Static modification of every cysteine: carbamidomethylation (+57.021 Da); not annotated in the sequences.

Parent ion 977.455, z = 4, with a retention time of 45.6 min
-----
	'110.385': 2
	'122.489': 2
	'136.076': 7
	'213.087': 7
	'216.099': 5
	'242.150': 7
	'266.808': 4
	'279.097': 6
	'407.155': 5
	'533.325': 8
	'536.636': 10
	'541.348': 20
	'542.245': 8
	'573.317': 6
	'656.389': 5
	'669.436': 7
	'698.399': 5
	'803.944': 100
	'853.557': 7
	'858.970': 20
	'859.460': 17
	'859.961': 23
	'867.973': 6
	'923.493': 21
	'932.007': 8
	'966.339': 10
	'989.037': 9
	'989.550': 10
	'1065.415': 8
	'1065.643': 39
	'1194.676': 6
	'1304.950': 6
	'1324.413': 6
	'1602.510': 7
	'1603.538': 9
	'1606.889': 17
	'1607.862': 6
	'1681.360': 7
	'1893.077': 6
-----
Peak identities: Y immonium 136.076, int. PD 213.087, int. SQ 216.099, int. QL 242.150, b2 279.097, int. QDY 407.155, y10²⁺ 533.325, y5 541.348, int. PDTVE 542.245, y6 669.436, y15²⁺ 803.944, y8 853.557, y16-H2O²⁺ 858.970, y16-NH3²⁺ 859.460, y16-NH3²⁺ M+1 859.961, y16²⁺ 867.973, y17-NH3²⁺ 923.493, y17²⁺ 932.007, b9 966.339, y10 1065.643, y11 1194.676, b14 1602.510, y15 1606.889
Proposed peptide: YDEEGGGEEDQDYDLSQLQQPDTVEPDAIKPVGIR as its M+1 isotope [fairly high]
Modified residues: none | Molecular formula: C166H253N43O66 | Source protein: Cadherin-2 (CDH2, P19022) | Organism: Homo sapiens | Order not shown by the fragments: Y1-D2, E3-E9, D10-D14, L15-L18, P21-V24, P26-D27, A28-I29, P31-R35

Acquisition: Sampled organism(s): Homo sapiens. The digest was prepared with trypsin. The technique used to fragment the peptides was HCD.